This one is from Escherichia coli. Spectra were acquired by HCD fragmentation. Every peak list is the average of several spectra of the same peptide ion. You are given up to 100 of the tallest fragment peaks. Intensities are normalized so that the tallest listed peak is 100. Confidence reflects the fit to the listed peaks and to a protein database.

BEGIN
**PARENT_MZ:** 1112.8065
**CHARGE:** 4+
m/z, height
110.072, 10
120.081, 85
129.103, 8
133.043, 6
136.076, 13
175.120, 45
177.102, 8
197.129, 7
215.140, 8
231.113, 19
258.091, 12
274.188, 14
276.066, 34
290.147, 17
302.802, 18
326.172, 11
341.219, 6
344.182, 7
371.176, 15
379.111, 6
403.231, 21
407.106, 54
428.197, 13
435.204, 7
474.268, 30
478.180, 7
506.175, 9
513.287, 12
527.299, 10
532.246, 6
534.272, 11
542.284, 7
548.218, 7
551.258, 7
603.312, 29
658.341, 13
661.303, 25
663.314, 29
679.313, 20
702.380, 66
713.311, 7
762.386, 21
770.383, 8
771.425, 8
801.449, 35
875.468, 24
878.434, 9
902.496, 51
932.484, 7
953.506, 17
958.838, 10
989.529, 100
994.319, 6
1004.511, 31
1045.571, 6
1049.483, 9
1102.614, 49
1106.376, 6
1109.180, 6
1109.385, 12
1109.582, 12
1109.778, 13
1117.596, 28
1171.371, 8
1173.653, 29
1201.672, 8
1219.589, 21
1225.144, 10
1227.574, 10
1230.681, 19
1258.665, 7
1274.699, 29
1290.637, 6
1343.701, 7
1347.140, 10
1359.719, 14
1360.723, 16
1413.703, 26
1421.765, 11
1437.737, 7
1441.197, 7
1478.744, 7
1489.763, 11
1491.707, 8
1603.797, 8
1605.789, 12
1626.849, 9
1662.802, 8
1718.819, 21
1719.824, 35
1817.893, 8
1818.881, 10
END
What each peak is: 175.120 y1 +R, 290.147 y2 +D, 403.231 y3 +I, 474.268 y4 +A, 603.312 y5 +E, 702.380 y6 +V, 801.449 y7 +V, 902.496 y8 +T, 989.529 y9 +S, 1102.614 y10 +L, 1173.653 y11 +A, 1274.699 y12 +T, 1421.765 y13 +F, 215.140 b2 +LT, 344.182 b3 +E, 532.246 b5 +MG, 679.313 b6 +F, 1049.483 b9 +PC[Carbamidomethyl]I, 1219.589 b11 +GL, 1478.744 y27-H2O^2, 197.129 b2-H2O, 326.172 b3-H2O, 661.303 b6-H2O, 1347.140 b25-NH3^2, 258.091 int. PC[Carbamidomethyl], 371.176 int. PC[Carbamidomethyl]I, 428.197 int. PC[Carbamidomethyl]IG, 120.081 immonium F, 133.043 immonium C(cam), 136.076 immonium Y
Proposed peptide: LTEMGFPC[Carbamidomethyl]IGLPGTIDNDIKGTDYTIGFFTALSTVVEAIDR
Confidence: 90%
Molecular formula: C199H311N47O64S2; Calculated mass: 4447.1967 Da; Matched intensity: 50%; Cleavages seen: 19 of 40; Taxon: Escherichia coli